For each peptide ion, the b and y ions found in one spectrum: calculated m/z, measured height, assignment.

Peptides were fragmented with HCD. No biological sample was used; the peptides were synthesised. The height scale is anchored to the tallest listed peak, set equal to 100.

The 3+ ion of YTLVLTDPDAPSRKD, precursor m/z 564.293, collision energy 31
(1214.601,6) [y11] / (1101.517,13) [y10] / (1000.469,11) [y9] / (885.442,60) [y8] / (788.390,12) [y7] / (764.404,12) [y14(2+)] /
(715.370,5) [b13(2+)] / (713.880,27) [y13(2+)] / (673.363,38) [y6] / (657.338,40) [y12(2+)] / (607.804,61) [y11(2+)] / (602.326,43) [y5] /
(551.262,29) [y10(2+)] / (505.273,3) [y4] / (500.738,22) [y9(2+)] / (477.271,9) [b4] / (443.225,100) [y8(2+)] / (418.241,1) [y3] /
(394.698,2) [y7(2+)] / (378.202,11) [b3] / (337.185,14) [y6(2+)] / (301.666,9) [y5(2+)] / (265.118,35) [b2] / (262.140,3) [y2]

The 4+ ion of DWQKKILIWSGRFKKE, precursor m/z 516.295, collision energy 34
(1037.553,9) [y8] / (851.473,16) [y7] / (799.446,7) [b6] / (764.441,7) [y6] / (752.954,7) [y12(2+)] / (688.906,14) [y11(2+)] /
(686.362,12) [b5] / (649.716,5) [y15(3+)] / (639.040,5) [b15(3+)] / (632.364,49) [y10(2+)] / (587.689,9) [y14(3+)] / (575.822,67) [y9(2+)] /
(545.003,12) [y13(3+)] / (519.280,100) [y8(2+)] / (502.305,16) [y12(3+)] / (456.769,12) [b7(2+)] / (430.172,7) [b3] / (426.240,19) [y7(2+)] /
(421.912,2) [y10(3+)] / (404.250,2) [y3] / (400.227,16) [b6(2+)] / (302.114,26) [b2] / (276.155,19) [y2] / (148.060,84) [y1]

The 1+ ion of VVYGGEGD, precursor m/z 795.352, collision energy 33
(597.215,59) [y6] / (434.152,55) [y5] / (419.229,16) [b4] / (377.130,26) [y4] / (320.109,29) [y3] / (199.144,100) [b2] /
(191.066,46) [y2] / (134.045,24) [y1]

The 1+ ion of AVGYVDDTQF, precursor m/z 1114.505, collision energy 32
(949.426,5) [b9] / (821.368,8) [b8] / (724.315,6) [y6] / (720.320,8) [b7] / (605.293,12) [b6] / (490.266,20) [b5] /
(395.193,8) [y3] / (391.198,100) [b4] / (294.145,22) [y2] / (228.134,53) [b3] / (171.113,33) [b2]

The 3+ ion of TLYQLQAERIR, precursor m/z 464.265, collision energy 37
(1013.585,1) [y8] / (885.526,8) [y7] / (772.442,8) [y6] / (645.370,9) [y10(2+)] / (644.384,7) [y5] / (588.828,100) [y9(2+)] /
(573.347,2) [y4] / (507.296,33) [y8(2+)] / (444.304,6) [y3] / (443.267,22) [y7(2+)] / (386.725,8) [y6(2+)] / (322.696,3) [y5(2+)] /
(288.203,8) [y2] / (222.656,3) [y3(2+)] / (215.139,17) [b2] / (175.119,23) [y1]

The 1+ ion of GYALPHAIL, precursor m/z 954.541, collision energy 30
(823.446,28) [b8] / (710.362,48) [b7] / (663.419,6) [y6] / (639.325,20) [b6] / (550.335,100) [y5] / (453.282,13) [y4] /
(405.213,5) [b4] / (292.129,42) [b3] / (221.092,13) [b2]

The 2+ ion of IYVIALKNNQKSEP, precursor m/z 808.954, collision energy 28
(1340.753,5) [y12] / (1285.763,5) [b11] / (1241.685,9) [y11] / (1157.668,7) [b10] / (1128.601,16) [y10] / (1057.564,10) [y9] /
(944.480,14) [y8] / (915.566,2) [b8] / (816.385,6) [y7] / (752.412,5) [y13(2+)] / (751.422,100) [b13(2+)] / (702.342,3) [y6] /
(686.901,16) [b12(2+)] / (673.428,8) [b6] / (670.880,11) [y12(2+)] / (643.385,3) [b11(2+)] / (621.346,8) [y11(2+)] / (564.804,3) [y10(2+)] /
(560.344,19) [b5] / (489.307,7) [b4] / (460.240,5) [y4] / (376.223,45) [b3] / (277.155,50) [b2] / (116.071,10) [y1]

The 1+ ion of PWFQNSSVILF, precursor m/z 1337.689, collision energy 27
(1172.610,46) [b10] / (1059.526,100) [b9] / (946.442,61) [b8] / (847.373,38) [b7] / (760.341,45) [b6] / (673.309,41) [b5] /
(559.266,74) [b4] / (431.208,51) [b3] / (284.139,62) [b2]

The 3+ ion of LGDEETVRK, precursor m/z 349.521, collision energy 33
(761.415,34) [y6] / (632.373,86) [y5] / (503.330,100) [y4] / (467.235,9) [y8(2+)] / (438.725,9) [y7(2+)] / (402.282,30) [y3] /
(381.211,7) [y6(2+)] / (303.214,29) [y2] / (171.113,6) [b2] / (147.113,21) [y1]